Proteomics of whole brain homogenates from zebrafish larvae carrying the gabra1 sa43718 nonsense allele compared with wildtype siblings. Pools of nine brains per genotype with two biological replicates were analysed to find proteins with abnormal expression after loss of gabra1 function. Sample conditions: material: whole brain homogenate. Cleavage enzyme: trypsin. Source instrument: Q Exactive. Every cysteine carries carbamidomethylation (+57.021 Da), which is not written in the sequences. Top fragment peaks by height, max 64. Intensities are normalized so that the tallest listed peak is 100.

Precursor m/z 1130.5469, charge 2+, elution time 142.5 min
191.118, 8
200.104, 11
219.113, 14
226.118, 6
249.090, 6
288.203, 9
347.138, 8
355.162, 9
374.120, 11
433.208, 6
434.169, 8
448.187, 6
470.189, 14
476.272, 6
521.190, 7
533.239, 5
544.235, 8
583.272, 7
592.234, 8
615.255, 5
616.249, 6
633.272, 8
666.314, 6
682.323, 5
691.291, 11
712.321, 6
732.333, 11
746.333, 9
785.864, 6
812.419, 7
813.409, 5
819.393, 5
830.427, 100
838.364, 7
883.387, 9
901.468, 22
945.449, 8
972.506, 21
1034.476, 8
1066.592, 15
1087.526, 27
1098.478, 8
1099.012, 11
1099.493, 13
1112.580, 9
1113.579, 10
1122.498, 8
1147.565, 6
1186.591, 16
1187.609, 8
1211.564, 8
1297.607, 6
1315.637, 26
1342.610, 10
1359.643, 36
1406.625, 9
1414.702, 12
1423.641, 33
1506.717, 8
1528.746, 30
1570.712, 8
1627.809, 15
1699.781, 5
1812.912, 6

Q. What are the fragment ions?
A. 476.272 = y4; 830.427 = y7 +PQE; 901.468 = y8 +A; 972.506 = y9 +A; 1087.526 = y10 +D; 1186.591 = y11 +V; 1315.637 = y12 +E; 1414.702 = y13 +V; 1528.746 = y14 +N; 1627.809 = y15 +V; 1812.912 = y17 +GQ; 200.104 = b2 +AQ; 347.138 = b3 +M[+15.9949]; 448.187 = b4 +T; 633.272 = b6 +GQ; 732.333 = b7 +V; 945.449 = b9 +NV; 1359.643 = b13; 812.419 = y7-H2O; 813.409 = y7-NH3; 1297.607 = y12-H2O; 615.255 = b6-H2O; 616.249 = b6-NH3; 1342.610 = b13-NH3; 226.118 = int. PQ; 249.090 = int. M[+15.9949]T; 355.162 = int. PQE; 434.169 = int. QM[+15.9949]TG; 470.189 = int. PQED; 583.272 = int. PQEDL

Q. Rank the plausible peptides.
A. AQM[+15.9949]TGQVNVEVDAAPQEDLTK, probability 99%
Probably mixed in: FAVDEEFPDLSQHNNHM[+15.9949]SK (2+, m/z 1131.00): 219.113 = b2; 433.208 = b4; 691.291 = b6; 838.364 = b7; 883.387 = y7; 1098.478 = y9; 1211.564 = y10; 1423.641 = y12; 1570.712 = y13